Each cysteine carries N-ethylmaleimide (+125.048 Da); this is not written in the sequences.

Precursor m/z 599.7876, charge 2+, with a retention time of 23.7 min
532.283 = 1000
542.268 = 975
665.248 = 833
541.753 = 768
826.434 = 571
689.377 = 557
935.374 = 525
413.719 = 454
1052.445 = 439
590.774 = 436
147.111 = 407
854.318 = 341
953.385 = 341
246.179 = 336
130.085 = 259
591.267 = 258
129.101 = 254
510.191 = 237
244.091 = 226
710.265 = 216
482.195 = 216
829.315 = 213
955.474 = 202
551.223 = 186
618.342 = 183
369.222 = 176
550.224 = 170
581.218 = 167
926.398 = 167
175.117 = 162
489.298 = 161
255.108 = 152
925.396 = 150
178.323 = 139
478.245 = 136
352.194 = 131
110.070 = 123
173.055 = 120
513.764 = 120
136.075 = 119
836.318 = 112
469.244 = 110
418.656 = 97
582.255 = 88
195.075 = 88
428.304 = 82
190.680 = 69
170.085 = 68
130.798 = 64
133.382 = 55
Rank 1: DGAEHAEGSVVK
Est. probability: 0.99
Close rivals: none
Modifications: none | Chemical formula: C49H79N15O20 | Calculated monoisotopic mass: 1197.5626 Da | Precursor mass error: -1.6 ppm | Share of listed intensity explained: 66% | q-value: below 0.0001 | Peptide ends: one end was not made by the enzyme | Residues the ladder does not order: G8-S9
Assigned peaks: y1 = 147.111, y2 = 246.179, y5 = 489.298, y6 = 618.342, y7 = 689.377, y8 = 826.434, y8^2+ = 413.719, y9 = 955.474, y9^2+ = 478.245, y10^2+ = 513.764, y11^2+ = 542.268, b2 = 173.055, b3 = 244.091, b5 = 510.191, b6 = 581.218, b7 = 710.265, b9 = 854.318, b10 = 953.385, b11 = 1052.445, y1-H2O = 129.101, y1-NH3 = 130.085, y9-H2O^2+ = 469.244, b9-H2O = 836.318, b9-H2O^2+ = 418.656, b10-H2O = 935.374, a5 = 482.195, a10 = 925.396, precursor-H2O^2+ = 590.774, precursor-NH3^2+ = 591.267, immonium H = 110.070, a10 iso1 = 926.398

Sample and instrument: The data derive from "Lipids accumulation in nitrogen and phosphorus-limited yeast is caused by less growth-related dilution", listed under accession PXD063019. Species listed for the study: Yarrowia lipolytica and Rhodotorula toruloides. Conditions of this sample: strain: IFO0880; material: cells; method: label-free data-dependent acquisition, Orbitrap Fusion Lumos. The proteins were cleaved with trypsin. Peptides were fragmented with HCD.